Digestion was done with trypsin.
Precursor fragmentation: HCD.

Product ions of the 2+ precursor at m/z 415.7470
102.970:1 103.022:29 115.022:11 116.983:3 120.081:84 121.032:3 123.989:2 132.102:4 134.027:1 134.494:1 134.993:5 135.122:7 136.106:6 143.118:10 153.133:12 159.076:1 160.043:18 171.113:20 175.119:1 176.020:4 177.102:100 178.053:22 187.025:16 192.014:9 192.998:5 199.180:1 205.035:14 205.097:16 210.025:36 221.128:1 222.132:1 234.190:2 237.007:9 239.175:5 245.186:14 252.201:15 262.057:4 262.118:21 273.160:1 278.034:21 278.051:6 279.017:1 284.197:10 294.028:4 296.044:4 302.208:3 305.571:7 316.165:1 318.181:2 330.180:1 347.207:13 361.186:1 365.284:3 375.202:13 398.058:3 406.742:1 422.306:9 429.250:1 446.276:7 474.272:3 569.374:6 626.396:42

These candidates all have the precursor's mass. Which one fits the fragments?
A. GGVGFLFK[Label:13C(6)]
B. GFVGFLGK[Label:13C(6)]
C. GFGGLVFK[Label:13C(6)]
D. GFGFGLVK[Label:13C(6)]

D = GFGFGLVK[Label:13C(6)]. Per candidate, the matched b and y ions number 1 for A, 4 for B, 5 for C and 8 for D.

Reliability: secure, 99%
Assignments: 153.133 -> y1, 252.201 -> y2, 365.284 -> y3, 422.306 -> y4, 569.374 -> y5, 626.396 -> y6, 205.097 -> b2, 262.118 -> b3, 135.122 -> y1-H2O, 136.106 -> y1-NH3, 234.190 -> y2-H2O, 177.102 -> a2, 406.742 -> precursor-H2O++, 143.118 -> int. GL-CO, 171.113 -> int. GL, 318.181 -> int. FGL, 375.202 -> int. GFGL, 120.081 -> imm F